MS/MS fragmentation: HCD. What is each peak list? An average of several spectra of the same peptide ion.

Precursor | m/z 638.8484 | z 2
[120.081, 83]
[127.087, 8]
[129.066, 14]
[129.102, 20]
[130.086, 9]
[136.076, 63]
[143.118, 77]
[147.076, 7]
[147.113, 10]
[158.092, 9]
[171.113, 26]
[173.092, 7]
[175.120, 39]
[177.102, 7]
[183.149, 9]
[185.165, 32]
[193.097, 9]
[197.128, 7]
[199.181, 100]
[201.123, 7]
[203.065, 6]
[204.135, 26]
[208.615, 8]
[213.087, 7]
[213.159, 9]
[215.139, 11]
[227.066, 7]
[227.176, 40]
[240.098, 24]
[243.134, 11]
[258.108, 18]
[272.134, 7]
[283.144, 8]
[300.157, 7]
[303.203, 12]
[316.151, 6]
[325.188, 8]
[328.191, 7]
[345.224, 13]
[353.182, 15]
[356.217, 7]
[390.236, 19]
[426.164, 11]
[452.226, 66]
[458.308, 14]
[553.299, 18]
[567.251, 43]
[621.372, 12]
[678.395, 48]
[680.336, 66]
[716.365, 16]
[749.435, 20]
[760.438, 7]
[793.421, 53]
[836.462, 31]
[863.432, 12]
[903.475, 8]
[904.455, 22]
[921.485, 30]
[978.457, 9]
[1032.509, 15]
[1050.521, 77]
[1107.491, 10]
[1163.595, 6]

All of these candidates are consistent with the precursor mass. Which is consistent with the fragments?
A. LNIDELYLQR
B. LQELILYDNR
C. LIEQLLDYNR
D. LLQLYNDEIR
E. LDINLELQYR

It is C, LIEQLLDYNR.

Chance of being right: 99%
Peak identities: 136.076: imm(Y), 158.092: y1-NH3, 175.120: y1, 199.181: a2, 215.139: int. IE-CO, 227.176: b2, 240.098: int. EQ-H2O, 243.134: int. IE, 258.108: int. EQ, 272.134: y2-NH3, 356.217: b3, 452.226: y3, 567.251: y4, 680.336: y5, 793.421: y6, 903.475: y7-H2O, 904.455: y7-NH3, 921.485: y7, 1032.509: y8-H2O, 1050.521: y8, 1163.595: y9